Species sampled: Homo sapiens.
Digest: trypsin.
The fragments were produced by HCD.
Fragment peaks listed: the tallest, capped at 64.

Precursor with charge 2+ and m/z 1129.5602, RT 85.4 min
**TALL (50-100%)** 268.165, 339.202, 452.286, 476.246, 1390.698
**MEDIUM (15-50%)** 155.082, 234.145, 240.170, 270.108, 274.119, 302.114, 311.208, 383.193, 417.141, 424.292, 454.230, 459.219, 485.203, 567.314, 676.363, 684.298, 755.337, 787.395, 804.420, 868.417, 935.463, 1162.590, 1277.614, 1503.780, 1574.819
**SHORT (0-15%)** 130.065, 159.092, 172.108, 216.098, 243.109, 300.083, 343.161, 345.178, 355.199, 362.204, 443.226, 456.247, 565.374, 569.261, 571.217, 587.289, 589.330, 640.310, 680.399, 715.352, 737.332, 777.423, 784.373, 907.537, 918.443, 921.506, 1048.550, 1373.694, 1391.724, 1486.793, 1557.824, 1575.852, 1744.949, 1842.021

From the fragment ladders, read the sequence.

Precursor: m/z 1129.5602; charge: 2+; neutral mass: 2257.106 Da.

Starting from water plus a proton (19.018), the y series reads from the C-terminus:
y2 234.145: +215.127 = perhaps K + S (order unknown)
y3 362.204: +128.059 = Q
y4 476.246: +114.042 = N
y5 589.330: +113.084 = L/I
y6 676.363: +87.033 = S
y7 804.420: +128.057 = Q
y8 935.463: +131.043 = M
y9 1048.550: +113.087 = L/I
y10 1162.590: +114.040 = N
y11 1277.614: +115.024 = D
y12 1390.698: +113.084 = L/I
y13 1503.780: +113.082 = L/I
y14 1574.819: +71.039 = A
Subtracting the last y ion from MH+: 683.29 = an unread stretch

From a start of one proton (1.007), the b ions read from the N-terminal end:
b2 302.114: +301.107 = perhaps D + W (order unknown)
b3 417.141: +115.027 = D
b5 571.217: +154.076 = perhaps G + P (order unknown)
b6 684.298: +113.081 = L/I
b7 755.337: +71.039 = A
b8 868.417: +113.080 = L/I

These singly charged ions give only part of the sequence: [301.107]D[154.076]LALLDNLMQSLNQ[215.127]. I and L are not distinguished.

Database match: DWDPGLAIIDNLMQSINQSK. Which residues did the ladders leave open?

Gap 301.107 -> DW (301.106)
Gap 154.076 -> PG (154.074)
Gap 215.127 -> SK (215.127)
The peptide's calculated mass is 2257.105 Da.

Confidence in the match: 99%
Annotated peaks: 155.082 -> internal PG; 159.092 -> Imm-W; 216.098 -> internal QS; 234.145 -> y2+; 243.109 -> internal NQ; 268.165 -> internal PGL; 270.108 -> internal DPG; 274.119 -> a2+; 302.114 -> b2+; 339.202 -> internal PGLA; 343.161 -> internal IDN; 345.178 -> y3-NH3+; 362.204 -> y3+; 383.193 -> internal DPGL; 417.141 -> b3+; 443.226 -> internal QSIN; 452.286 -> internal PGLAI; 456.247 -> internal IIDN; 459.219 -> y4-NH3+; 476.246 -> y4+; 565.374 -> internal PGLAII; 571.217 -> b5+; 589.330 -> y5+; 676.363 -> y6+; 684.298 -> b6+; 737.332 -> b7-H2O+; 755.337 -> b7+; 787.395 -> y7-NH3+; 804.420 -> y7+; 868.417 -> b8+; 918.443 -> y8-NH3+; 935.463 -> y8+; 1048.550 -> y9+; 1162.590 -> y10+; 1277.614 -> y11+; 1390.698 -> y12+; 1503.780 -> y13+; 1574.819 -> y14+